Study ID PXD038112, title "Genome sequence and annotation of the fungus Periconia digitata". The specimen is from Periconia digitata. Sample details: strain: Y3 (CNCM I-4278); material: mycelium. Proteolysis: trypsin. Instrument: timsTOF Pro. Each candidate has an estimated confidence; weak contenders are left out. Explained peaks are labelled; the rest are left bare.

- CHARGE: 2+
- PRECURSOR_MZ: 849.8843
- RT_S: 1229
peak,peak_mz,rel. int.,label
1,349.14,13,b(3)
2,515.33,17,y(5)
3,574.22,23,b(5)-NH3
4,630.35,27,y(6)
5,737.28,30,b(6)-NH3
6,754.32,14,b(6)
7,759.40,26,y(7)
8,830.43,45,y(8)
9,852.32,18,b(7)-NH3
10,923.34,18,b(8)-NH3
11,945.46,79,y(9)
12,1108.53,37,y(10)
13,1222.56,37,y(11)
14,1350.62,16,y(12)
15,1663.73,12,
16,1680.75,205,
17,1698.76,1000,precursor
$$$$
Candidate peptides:
- QGYQNYDAEDGAVIR	99%
Calculated monoisotopic mass: 1697.7645 Da | Mass error: -6.2 ppm | Explained intensity: 87% | Cleavages seen: 8 of 14 | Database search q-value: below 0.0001 | From protein: T-complex protein 1 subunit theta (PDIGIT_LOCUS7537, A0A9W4XVG0) | Species: Periconia digitata